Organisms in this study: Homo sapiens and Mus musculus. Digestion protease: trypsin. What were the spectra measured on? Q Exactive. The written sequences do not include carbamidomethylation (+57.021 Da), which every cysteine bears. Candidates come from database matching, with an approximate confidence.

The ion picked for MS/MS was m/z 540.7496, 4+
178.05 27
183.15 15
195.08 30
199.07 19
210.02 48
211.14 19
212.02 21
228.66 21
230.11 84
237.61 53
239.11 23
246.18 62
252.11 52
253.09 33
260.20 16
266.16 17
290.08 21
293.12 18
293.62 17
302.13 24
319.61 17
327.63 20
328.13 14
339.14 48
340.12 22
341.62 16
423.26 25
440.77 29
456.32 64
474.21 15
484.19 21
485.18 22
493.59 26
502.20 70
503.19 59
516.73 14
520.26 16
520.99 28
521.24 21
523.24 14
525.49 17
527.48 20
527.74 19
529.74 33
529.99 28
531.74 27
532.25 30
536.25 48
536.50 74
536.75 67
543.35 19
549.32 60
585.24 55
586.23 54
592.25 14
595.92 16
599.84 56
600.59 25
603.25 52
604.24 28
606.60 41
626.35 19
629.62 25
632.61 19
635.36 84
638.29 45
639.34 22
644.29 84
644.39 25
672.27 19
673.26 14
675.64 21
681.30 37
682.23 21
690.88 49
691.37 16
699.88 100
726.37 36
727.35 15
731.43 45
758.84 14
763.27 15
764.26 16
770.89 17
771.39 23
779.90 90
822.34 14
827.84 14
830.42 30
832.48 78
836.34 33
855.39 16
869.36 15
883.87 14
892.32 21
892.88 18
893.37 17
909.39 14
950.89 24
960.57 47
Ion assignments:
230.11: b2
260.20: y2
423.26: y3
493.59: y12^3
536.25: p-H2O^4
536.50: p-NH3^4
536.75: p-NH3^4 iso1
606.60: y15^3
639.34: y5
644.29: y16^3
682.23: b6
726.37: y6
855.39: y7
869.36: b15^2
909.39: y15^2
950.89: b16^2
Candidate sequences:
* TQLGEDHEKTKESSEYLK with a calcium ion in place of two protons (+37.947 Da) (unlocalised)	40%